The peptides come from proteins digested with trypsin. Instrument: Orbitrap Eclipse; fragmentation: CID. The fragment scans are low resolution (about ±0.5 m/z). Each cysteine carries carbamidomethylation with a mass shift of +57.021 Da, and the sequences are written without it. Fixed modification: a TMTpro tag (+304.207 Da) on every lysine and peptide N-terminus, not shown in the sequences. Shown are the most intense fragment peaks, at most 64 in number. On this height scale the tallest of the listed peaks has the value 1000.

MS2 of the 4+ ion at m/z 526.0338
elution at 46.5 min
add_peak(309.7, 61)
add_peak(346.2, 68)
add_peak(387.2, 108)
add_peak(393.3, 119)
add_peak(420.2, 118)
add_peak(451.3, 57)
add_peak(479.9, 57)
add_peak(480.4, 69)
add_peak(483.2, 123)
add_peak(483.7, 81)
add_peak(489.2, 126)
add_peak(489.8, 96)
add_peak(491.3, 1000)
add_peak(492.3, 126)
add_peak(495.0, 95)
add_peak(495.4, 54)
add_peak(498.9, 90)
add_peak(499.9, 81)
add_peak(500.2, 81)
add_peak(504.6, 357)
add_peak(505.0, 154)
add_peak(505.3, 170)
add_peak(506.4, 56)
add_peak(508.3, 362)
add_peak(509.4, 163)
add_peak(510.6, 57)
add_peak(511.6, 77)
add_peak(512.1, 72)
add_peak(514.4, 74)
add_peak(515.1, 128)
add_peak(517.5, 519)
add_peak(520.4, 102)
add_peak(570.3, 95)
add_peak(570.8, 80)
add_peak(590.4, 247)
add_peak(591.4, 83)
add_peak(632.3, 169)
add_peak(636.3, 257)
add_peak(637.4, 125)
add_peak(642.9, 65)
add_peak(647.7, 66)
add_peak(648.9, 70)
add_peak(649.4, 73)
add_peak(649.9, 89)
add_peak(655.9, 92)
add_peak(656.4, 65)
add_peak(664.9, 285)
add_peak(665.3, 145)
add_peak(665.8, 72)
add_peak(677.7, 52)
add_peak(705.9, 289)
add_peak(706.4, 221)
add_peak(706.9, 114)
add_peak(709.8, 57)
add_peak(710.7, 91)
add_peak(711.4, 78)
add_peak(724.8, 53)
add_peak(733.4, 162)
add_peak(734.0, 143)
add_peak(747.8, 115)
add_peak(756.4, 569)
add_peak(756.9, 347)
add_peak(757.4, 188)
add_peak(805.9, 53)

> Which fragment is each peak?
393.3 y(3) +AFR, 508.3 y(4) +D, 636.3 y(5) +Q, 387.2 y(6)^2 +H, 705.9 y(12)^2, 756.4 y(13)^2 +T, 504.6 y(13)^3, 805.9 y(14)^2 +V, 491.3 b(2) +SV, 590.4 b(3) +V, 517.5 b(7)^2, 664.9 b(10)^2 +PPT, 733.4 b(11)^2 +H, 492.3 b(2) isotope, 509.4 y(4) isotope, 591.4 b(3) isotope, 637.4 y(5) isotope

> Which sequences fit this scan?
* SVVTGERPPTHQDAFR, 0.99

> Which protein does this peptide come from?
Putative glycosyltransferase (KY5_7986, A0A291QNB5), residues 61 to 76.

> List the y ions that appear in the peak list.
y3, y4, y5, y6, y12, y13 and y14.

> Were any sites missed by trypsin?
Missed sites: 0.